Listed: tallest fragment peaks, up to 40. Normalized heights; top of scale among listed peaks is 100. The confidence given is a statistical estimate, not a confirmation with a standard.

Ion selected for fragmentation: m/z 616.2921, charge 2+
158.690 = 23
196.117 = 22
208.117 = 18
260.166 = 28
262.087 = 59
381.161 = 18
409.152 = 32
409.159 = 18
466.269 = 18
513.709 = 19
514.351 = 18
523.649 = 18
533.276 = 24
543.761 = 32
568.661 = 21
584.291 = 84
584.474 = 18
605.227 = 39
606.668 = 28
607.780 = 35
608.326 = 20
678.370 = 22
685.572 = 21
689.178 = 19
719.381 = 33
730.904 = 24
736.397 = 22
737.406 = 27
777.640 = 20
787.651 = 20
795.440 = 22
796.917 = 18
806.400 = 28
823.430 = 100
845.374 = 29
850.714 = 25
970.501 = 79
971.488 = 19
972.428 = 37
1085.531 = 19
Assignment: M(+15.99)NFSGKYQLQ (90%)
Mods: oxidation on M1
Theoretical neutral mass: 1230.5703 Da
Matched intensity: 47%
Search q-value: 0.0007
Protein's organism: Mus musculus
Matched peaks:
158.690 = 23 n/a
196.117 = 22 n/a
208.117 = 18 n/a
260.166 = 28 n/a
262.087 = 59 b2+
381.161 = 18 a3+
409.152 = 32 b3+
409.159 = 18 n/a
466.269 = 18 n/a
513.709 = 19 n/a
514.351 = 18 n/a
523.649 = 18 n/a
533.276 = 24 y4-H2O+
543.761 = 32 n/a
568.661 = 21 n/a
584.291 = 84 prec-CH4SO++
584.474 = 18 n/a
605.227 = 39 n/a
606.668 = 28 n/a
607.780 = 35 prec-NH3++
608.326 = 20 n/a
678.370 = 22 n/a
685.572 = 21 n/a
689.178 = 19 n/a
719.381 = 33 y6-NH3+
730.904 = 24 n/a
736.397 = 22 y6+
737.406 = 27 n/a
777.640 = 20 n/a
787.651 = 20 n/a
795.440 = 22 n/a
796.917 = 18 n/a
806.400 = 28 y7-NH3+
823.430 = 100 y7+
845.374 = 29 n/a
850.714 = 25 n/a
970.501 = 79 y8+
971.488 = 19 n/a
972.428 = 37 b8+
1085.531 = 19 n/a

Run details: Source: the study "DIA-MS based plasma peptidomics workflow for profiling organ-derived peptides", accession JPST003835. The sample was obtained from Mus musculus. The sample: material: liver; extract: endogenous peptide extract. Sample preparation did not include digestion with a protease. The spectra were recorded on timsTOF HT.